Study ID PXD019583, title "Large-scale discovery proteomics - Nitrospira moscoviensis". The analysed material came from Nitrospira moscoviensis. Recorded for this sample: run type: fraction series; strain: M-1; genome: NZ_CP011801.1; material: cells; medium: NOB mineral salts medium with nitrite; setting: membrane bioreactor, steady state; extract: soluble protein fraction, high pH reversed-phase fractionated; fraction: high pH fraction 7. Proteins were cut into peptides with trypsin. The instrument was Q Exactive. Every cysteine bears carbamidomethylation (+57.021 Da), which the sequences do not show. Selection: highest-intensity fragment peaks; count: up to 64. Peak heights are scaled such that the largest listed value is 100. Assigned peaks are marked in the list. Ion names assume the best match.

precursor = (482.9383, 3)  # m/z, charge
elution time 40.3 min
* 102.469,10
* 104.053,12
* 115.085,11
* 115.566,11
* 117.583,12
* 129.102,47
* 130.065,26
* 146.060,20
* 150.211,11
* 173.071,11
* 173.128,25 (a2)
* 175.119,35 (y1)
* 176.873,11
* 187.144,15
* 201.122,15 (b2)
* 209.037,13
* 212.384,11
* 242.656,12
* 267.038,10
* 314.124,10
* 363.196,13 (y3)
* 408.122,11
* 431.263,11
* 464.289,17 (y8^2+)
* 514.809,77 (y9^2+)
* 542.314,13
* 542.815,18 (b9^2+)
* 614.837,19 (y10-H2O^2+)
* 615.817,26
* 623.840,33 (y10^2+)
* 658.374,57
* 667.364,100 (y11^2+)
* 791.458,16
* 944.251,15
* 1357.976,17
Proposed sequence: ISW(+31.99)TLRPVVSTR
Posterior probability: 90%
Mods: dioxidation on W3 | Calculated monoisotopic mass: 1445.7991 Da | Bond coverage: 6 of 11 | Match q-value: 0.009 | Protein match: Putative octaheme cytochrome c (NITMOv2_1281, A0A0K2GA08) | Residues: 301-312 | Species: Nitrospira moscoviensis | Neutral mass: 1445.793 Da